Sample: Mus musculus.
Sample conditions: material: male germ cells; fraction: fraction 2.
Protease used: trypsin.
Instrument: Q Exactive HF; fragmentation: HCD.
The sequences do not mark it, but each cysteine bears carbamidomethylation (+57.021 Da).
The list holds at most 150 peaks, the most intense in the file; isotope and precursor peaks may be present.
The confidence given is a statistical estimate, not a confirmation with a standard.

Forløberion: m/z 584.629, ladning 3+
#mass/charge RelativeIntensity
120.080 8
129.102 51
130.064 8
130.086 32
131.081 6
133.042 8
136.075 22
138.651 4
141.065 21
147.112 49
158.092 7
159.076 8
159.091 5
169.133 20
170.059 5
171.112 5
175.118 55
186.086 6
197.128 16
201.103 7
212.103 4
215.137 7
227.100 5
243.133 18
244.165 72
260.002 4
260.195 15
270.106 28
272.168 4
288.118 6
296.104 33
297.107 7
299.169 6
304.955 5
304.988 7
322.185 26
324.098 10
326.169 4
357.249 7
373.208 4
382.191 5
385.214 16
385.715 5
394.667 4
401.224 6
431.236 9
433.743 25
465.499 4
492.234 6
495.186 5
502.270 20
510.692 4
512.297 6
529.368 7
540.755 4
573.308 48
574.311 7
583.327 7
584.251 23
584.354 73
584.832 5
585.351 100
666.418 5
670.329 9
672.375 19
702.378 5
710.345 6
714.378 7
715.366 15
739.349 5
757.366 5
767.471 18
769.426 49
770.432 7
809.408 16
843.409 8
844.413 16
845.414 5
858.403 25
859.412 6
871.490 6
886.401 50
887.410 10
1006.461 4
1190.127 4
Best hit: PFRPGDSEPPVAAGAQR
Confidence: near certain
Calculated monoisotopic mass: 1750.8751 Da | Source protein: Zyxin (Zyx, Q62523) | Measured neutral mass: 1750.865 Da | Order not fixed by the main ion series: P1-R3, P4-D6, G14-Q16
Labelled peaks: 175.118 y1 | 886.401 b8 | 769.426 y8 | 573.308 y6 | 270.106 internal PGD | 858.403 a8 | 433.743 y9(2+) | 502.270 y5 | 672.375 y7 | 385.214 y8(2+) | 887.410 b8 M+1 | 431.236 y4 | 670.329 b6 | 120.080 immonium F | 158.092 y1-17 | 574.311 y6 M+1 | 770.432 y8 M+1 | 492.234 b9(2+) | 299.169 internal VAAG | 859.412 a8 M+1 | 401.224 b3 | 757.366 b7 | 739.349 b7-18 | 385.715 y8(2+) M+1 | 540.755 b10(2+)